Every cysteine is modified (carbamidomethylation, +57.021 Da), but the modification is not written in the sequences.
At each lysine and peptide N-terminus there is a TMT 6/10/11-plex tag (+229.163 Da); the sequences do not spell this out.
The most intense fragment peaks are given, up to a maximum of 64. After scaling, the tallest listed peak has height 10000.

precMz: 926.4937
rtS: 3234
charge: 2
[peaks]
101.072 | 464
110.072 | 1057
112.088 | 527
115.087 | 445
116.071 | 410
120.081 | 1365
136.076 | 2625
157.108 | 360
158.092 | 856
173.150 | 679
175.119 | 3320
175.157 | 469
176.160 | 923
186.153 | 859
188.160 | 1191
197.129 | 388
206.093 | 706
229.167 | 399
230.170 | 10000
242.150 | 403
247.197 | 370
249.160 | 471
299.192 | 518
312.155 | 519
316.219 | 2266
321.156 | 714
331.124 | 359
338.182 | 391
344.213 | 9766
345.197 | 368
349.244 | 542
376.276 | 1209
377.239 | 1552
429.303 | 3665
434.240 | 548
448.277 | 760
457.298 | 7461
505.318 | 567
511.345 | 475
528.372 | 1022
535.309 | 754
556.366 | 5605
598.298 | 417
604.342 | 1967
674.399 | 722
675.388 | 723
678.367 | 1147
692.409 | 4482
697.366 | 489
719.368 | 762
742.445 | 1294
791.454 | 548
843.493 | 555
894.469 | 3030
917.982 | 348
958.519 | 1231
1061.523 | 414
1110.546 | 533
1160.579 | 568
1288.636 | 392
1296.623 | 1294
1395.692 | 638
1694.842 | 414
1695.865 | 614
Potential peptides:
* NLVWTDSDQLLYR (very strong, 99%)
Mods: only the fixed ones; Elemental formula: C81[13C]4H131N20[15N]O25; Mass error: -0.1 ppm; Explained intensity: 73%; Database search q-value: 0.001; From protein: Large ribosomal subunit protein mL37 (Mrpl37, Q921S7); Protein positions: 372-384; Organism: Mus musculus; Stretches of unproven order: S7-D8
Identified fragments: 101.072 (imm. Q), 112.088 (imm. R-NH3), 136.076 (imm. Y), 157.108 (y1-H2O+), 158.092 (y1-NH3+), 175.119 (y1+), 230.170 (tag ion), 242.150 (int(QL)), 316.219 (a1+), 321.156 (y2-NH3+), 331.124 (int(SDQ)), 338.182 (y2+), 344.213 (b1+), 429.303 (a2+), 434.240 (y3-NH3+), 457.298 (b2+), 528.372 (a3+), 556.366 (b3+), 675.388 (y5-NH3+), 692.409 (y5+), 742.445 (b4+), 843.493 (b5+), 894.469 (y7+), 917.982 (precursor-NH3++), 958.519 (b6+), 1110.546 (y9+), 1160.579 (b8+), 1288.636 (b9+), 1296.623 (y10+), 1395.692 (y11+)

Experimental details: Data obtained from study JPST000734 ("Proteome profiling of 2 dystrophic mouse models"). Taxon: Mus musculus. The sample: strain: C57BL/6 background; material: tibialis anterior muscle; health: mixed: healthy and Duchenne muscular dystrophy models; multiplexed genotypes: wild type, mdx, mdx52 (3 mice each); fraction: IEF fraction 26. The proteins had been digested by trypsin. Fragmentation was carried out by HCD, with Q Exactive as the instrument.